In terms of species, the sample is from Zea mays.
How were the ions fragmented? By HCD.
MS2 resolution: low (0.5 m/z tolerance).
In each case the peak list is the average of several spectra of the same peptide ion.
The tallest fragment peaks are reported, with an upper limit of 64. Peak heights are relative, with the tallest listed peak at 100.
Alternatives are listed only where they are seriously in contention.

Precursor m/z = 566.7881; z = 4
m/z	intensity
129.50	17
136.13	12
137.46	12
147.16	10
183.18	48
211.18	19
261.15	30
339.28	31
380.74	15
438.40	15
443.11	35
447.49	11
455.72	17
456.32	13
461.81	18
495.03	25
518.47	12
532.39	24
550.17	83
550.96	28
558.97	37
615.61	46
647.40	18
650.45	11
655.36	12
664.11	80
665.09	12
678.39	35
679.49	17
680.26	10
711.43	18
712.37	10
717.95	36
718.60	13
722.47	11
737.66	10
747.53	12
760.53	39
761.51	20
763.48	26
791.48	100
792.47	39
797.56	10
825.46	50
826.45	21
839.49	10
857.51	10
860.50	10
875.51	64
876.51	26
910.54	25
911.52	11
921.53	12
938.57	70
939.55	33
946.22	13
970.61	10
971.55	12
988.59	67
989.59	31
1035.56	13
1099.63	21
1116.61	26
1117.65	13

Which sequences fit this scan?
INDRYEFPLQLDLDRDGGK
Reliability: very high
Not ruled out: none close

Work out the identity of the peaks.
y1 at 147.16; y3 at 261.15; y5 at 532.39; y6 at 647.40; y7 at 760.53; y7++ at 380.74; y8 at 875.51; y8++ at 438.40; y9 at 988.59; y9++ at 495.03; y10 at 1116.61; y10++ at 558.97; y11++ at 615.61; y12++ at 664.11; y12+++ at 443.11; y13++ at 737.66; y18+++ at 717.95; b6 at 791.48; b7 at 938.57; b8 at 1035.56; b8++ at 518.47; y8-H2O at 857.51; y9-H2O at 970.61; y9-NH3 at 971.55; y10-NH3 at 1099.63; b2-NH3 at 211.18; b7-NH3 at 921.53; a6 at 763.48; a7 at 910.54; Imm-Y at 136.13; y7 isotope at 761.51; b6 isotope at 792.47; y8 isotope at 876.51; b7 isotope at 939.55; y9 isotope at 989.59; y10 isotope at 1117.65